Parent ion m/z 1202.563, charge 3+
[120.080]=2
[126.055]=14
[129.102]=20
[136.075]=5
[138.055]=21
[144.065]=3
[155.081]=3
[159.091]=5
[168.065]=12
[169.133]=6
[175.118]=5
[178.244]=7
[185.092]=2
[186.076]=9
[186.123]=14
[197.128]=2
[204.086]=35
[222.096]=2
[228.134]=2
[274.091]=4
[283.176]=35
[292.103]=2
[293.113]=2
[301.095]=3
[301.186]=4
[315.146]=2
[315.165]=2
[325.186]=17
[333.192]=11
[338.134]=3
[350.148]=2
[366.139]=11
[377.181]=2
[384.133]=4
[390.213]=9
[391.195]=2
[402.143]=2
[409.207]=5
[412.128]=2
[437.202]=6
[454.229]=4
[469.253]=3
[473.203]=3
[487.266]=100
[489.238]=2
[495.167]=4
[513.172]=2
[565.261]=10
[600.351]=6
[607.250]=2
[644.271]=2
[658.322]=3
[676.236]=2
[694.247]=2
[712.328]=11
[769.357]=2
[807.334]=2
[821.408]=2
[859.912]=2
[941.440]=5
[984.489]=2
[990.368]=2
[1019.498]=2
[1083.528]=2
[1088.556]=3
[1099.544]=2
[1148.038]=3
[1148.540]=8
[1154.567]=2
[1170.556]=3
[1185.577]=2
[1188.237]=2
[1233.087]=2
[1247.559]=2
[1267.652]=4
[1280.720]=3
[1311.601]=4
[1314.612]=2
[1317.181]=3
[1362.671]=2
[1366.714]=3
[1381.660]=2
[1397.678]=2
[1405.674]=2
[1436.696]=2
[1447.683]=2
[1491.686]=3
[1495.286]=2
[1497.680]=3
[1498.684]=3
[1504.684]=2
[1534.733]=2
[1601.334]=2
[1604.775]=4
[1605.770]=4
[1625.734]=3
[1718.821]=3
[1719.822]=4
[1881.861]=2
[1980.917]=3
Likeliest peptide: [-17.0265]-QEPVQFGEIGGHTQINYVQWYEC[+57.0215]GTTIPGKW, almost certain, 99%
Monoisotopic mass: 3604.6722 Da | Matched intensity: 52% | Cleavages seen: 18 of 30 | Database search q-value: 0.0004 | Species: Homo sapiens | Precursor neutral mass: 3604.667 Da | Residues whose order the peaks leave open: Q1-P3, E8-Q14, C23-T26, K30-W31
Interpreted peaks: y2 333.192 | y3 390.213 | y4 487.266 | y5 600.351 | y9 1019.498 | y10 1148.540 | y11 1311.601 | y12 1497.680 | y13 1625.734 | y25^2 1447.683 | b3 338.134 | b4 437.202 | b5 565.261 | b6 712.328 | b7 769.357 | b14 1491.686 | b15 1604.775 | b16 1718.821 | b16^2 859.912 | b17 1881.861 | b17^2 941.440 | b20^2 1148.038 | y4-H2O 469.253 | a4 409.207 | int. IGG 228.134 | int. PGK 283.176 | int. PVQ 325.186 | int. NYV 377.181 | int. INY 391.195 | int. EPVQ 454.229 | int. QWYE 607.250 | int. PVQFGE 658.322 | imm(F) 120.080 | imm(Y) 136.075 | imm(W) 159.091 | y12 iso1 1498.684 | b15 iso1 1605.770 | b16 iso1 1719.822

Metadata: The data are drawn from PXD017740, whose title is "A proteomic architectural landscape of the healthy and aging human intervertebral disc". The sample was taken from Homo sapiens. Spatial proteomics of human lumbar intervertebral discs from a young and an aged cadaver, sampling 11 locations (outer and inner annulus fibrosus, nucleus pulposus and transition zone) across three disc levels to build a reference proteome and describe age-related changes. Experimental condition: material: intervertebral disc; extract: 4M guanidine hydrochloride extract, tryptic peptides; fraction: high pH reversed-phase fraction 2. Proteins were digested with trypsin. Spectra from Orbitrap Fusion Lumos, fragmentation method HCD.